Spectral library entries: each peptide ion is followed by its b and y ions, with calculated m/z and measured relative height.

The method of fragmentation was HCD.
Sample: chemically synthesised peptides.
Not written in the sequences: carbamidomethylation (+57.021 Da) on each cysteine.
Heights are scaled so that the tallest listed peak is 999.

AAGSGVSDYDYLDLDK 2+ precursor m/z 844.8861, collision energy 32
143.081:360 = b2+
147.113:140 = y1+
200.103:220 = b3+
262.140:290 = y2+
287.135:120 = b4+
344.156:220 = b5+
375.224:310 = y3+
443.225:120 = b6+
490.251:519 = y4+
530.257:20 = b7+
603.335:250 = y5+
766.398:320 = y6+
808.347:10 = b9+
881.425:230 = y7+
923.374:10 = b10+
1044.488:280 = y8+
1159.515:250 = y9+
1246.547:999 = y10+
1345.616:100 = y11+
1402.637:180 = y12+
1489.669:40 = y13+
1546.691:60 = y14+

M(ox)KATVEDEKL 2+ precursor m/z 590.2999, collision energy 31
132.102:90 = y1+
260.197:599 = y2+
276.138:659 = b2+
347.175:579 = b3+
389.239:629 = y3+
396.184:40 = b7++
448.222:160 = b4+
504.266:220 = y4+
516.782:80 = y9++
524.753:200 = b9++
547.291:180 = b5+
633.309:240 = y5+
676.333:200 = b6+
732.377:200 = y6+
791.360:669 = b7+
833.425:639 = y7+
904.462:999 = y8+
920.403:659 = b8+
1032.557:120 = y9+
1048.498:50 = b9+

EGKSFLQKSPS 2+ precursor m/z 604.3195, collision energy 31
203.103:999 = y2+
290.135:240 = y3+
315.166:40 = b3+
402.198:60 = b4+
418.230:110 = y4+
503.272:90 = b9++
511.287:50 = y9++
539.798:70 = y10++
546.288:60 = y5+
549.267:40 = b5+
551.798:60 = b10++
659.372:40 = y6+
662.351:70 = b6+
790.409:90 = b7+
806.441:40 = y7+
893.473:80 = y8+
918.504:130 = b8+
1005.536:210 = b9+

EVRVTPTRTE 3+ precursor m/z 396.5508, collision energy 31
148.060:70 = y1+
249.108:10 = y2+
302.158:290 = y5++
352.682:10 = y6++
385.219:90 = b3+
405.209:80 = y3+
480.267:70 = y8++
484.288:90 = b4+
506.257:400 = y4+
520.796:20 = b9++
529.801:50 = y9++
603.310:999 = y5+
704.357:20 = y6+

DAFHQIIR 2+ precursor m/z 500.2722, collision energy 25
175.119:290 = y1+
187.071:140 = b2+
288.203:150 = y2+
333.706:979 = y5++
334.140:60 = b3+
401.287:230 = y3+
407.240:999 = y6++
442.759:519 = y7++
471.199:240 = b4+
529.346:719 = y4+
599.257:150 = b5+
666.405:619 = y5+
712.341:130 = b6+
813.473:140 = y6+
825.425:110 = b7+

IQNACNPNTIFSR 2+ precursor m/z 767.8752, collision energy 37
175.119:140 = y1+
242.150:410 = b2+
262.151:130 = y2+
356.193:170 = b3+
409.219:290 = y3+
417.727:30 = y7++
427.230:60 = b4+
522.303:90 = y4+
623.351:100 = y5+
737.394:80 = y6+
834.447:999 = y7+
948.490:370 = y8+
1108.520:410 = y9+
1179.557:300 = y10+
1293.600:639 = y11+

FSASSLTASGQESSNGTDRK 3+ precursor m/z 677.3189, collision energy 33
147.113:140 = y1+
235.108:559 = b2+
303.214:410 = y2+
306.145:30 = b3+
389.196:70 = y7++
393.177:30 = b4+
418.241:120 = y3+
480.209:30 = b5+
497.233:30 = y9++
519.289:60 = y4+
561.263:30 = y10++
576.310:200 = y5+
589.773:180 = y11++
633.289:420 = y12++
668.808:460 = y13++
690.353:140 = y6+
719.332:999 = y14++
775.874:300 = y15++
777.385:240 = y7+
819.390:519 = y16++
852.410:30 = b9+
862.906:559 = y17++
864.417:480 = y8+
898.424:559 = y18++
941.940:370 = y19++
942.422:340 = b19++
993.460:300 = y9+
1121.518:140 = y10+
1178.540:380 = y11+
1265.572:490 = y12+
1336.609:250 = y13+
1437.656:190 = y14+

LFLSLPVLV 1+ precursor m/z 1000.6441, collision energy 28
231.170:210 = y2+
261.160:230 = b2+
374.244:110 = b3+
427.292:999 = y4+
461.276:220 = b4+
540.376:70 = y5+
574.360:80 = b5+
627.408:10 = y6+
671.413:20 = b6+
770.481:20 = b7+